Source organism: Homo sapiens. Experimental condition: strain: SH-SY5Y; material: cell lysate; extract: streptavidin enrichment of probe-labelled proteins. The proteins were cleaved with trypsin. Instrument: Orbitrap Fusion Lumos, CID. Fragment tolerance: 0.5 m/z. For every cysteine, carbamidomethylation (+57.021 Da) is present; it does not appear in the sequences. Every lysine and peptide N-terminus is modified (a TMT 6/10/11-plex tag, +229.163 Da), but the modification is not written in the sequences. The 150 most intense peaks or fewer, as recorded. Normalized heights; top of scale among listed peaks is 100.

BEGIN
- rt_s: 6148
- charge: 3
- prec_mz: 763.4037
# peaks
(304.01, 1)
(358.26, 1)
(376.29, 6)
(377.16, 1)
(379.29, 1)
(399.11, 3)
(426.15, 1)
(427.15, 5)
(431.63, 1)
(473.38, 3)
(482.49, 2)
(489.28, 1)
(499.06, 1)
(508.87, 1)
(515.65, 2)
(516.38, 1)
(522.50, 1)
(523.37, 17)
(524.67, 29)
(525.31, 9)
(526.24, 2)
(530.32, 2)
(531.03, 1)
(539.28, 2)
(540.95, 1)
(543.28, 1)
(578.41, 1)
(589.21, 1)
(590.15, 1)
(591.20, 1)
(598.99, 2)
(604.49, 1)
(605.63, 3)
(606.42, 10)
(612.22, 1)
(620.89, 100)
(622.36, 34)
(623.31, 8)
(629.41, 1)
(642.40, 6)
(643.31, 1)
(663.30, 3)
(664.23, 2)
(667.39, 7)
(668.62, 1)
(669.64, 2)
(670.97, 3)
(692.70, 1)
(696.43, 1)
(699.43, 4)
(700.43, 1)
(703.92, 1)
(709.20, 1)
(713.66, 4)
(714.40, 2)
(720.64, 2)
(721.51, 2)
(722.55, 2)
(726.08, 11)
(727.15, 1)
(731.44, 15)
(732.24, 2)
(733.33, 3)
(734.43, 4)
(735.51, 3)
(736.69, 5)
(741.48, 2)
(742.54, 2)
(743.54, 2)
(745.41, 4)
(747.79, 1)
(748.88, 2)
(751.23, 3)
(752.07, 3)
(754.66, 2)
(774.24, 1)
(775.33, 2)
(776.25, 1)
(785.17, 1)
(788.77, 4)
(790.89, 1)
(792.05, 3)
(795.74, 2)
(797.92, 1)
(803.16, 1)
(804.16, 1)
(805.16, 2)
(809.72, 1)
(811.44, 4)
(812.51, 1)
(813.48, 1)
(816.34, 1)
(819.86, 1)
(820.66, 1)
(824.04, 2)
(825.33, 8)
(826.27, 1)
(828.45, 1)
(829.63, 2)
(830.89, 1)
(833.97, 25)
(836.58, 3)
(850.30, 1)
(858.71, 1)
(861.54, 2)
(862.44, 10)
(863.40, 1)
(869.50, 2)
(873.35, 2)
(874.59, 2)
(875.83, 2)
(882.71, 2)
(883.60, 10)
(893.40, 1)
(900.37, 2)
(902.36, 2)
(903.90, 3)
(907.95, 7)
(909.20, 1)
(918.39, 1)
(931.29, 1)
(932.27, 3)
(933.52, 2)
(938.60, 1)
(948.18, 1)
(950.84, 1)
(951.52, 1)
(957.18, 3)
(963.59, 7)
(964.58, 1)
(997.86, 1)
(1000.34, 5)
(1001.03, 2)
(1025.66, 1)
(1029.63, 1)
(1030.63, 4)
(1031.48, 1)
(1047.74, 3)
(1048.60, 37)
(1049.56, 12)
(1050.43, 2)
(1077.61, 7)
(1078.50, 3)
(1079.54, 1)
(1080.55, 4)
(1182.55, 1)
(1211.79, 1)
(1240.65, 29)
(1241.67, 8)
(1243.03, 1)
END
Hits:
* GANAVGYTNYPDN[+0.9840]VVFK - fairly confident, 95%
PTMs: deamidation on N13
Elemental formula: C99[13C]8H160N22[15N]2O31
Backbone bonds with an ion: 11 of 16
Source protein: Pyruvate carboxylase, mitochondrial (PC, P11498)
Protein positions: 645-661
Taxon: Homo sapiens
Neutral mass: 2287.189 Da
Stretches of unproven order: G1-V5, P11-D12
Peak annotations: 376.29 [y1], 377.16 [y1 13C], 523.37 [y2], 524.67 [y7²⁺], 525.31 [b4-H2O], 526.24 [b4-H2O 13C], 539.28 [b9²⁺], 606.42 [y8²⁺], 620.89 [b10²⁺], 622.36 [y3], 623.31 [y3 13C], 642.40 [b5], 643.31 [b5 13C], 663.30 [y9²⁺], 699.43 [b6], 700.43 [b6 13C], 721.51 [y4], 833.97 [b14²⁺], 836.58 [y5], 862.44 [b7], 863.40 [b7 13C], 883.60 [b15²⁺], 963.59 [b8], 964.58 [b8 13C], 1030.63 [y7-H2O], 1031.48 [y7-H2O 13C], 1048.60 [y7], 1049.56 [y7 13C], 1077.61 [b9], 1078.50 [b9 13C], 1240.65 [b10], 1241.67 [b10 13C]